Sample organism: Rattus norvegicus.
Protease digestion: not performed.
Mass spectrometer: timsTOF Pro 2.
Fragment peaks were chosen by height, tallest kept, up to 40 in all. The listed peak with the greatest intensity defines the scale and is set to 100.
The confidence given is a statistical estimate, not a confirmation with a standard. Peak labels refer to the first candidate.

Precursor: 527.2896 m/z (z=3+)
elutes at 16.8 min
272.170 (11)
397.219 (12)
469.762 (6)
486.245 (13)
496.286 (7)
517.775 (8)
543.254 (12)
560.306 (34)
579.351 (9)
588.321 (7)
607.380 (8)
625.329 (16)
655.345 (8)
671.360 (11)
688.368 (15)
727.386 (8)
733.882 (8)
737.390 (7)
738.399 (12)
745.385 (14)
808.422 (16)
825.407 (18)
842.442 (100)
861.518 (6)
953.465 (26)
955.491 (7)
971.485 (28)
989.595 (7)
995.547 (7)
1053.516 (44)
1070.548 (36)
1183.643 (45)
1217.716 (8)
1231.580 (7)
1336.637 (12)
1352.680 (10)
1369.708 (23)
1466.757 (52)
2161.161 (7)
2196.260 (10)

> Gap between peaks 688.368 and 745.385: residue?
Difference 57.017, in line with glycine (G) (residue mass 57.021).

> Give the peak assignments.
560.31: y5
688.37: y6 +Q
745.39: y7 +G
842.44: y8 +P
971.49: y9 +E
486.25: y9++
1070.55: y10 +V
1183.64: y11 +I
1369.71: y12 +W
1466.76: y13 +P
733.88: y13++
397.22: b3 +LPW
738.40: b6 +IVE
727.39: y7-H2O
825.41: y8-NH3
953.47: y9-H2O
1053.52: y10-NH3
1352.68: y12-NH3
496.29: PWIV internal
625.33: PWIVE internal

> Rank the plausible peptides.
* LPWIVEPGQEAKRG - 0.99

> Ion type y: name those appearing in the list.
y5, y6, y7, y8, y9, y10, y11, y12 and y13.

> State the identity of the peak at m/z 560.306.
m/z 560.306, ion y5, the last 5 residues (EAKRG), charge 1+.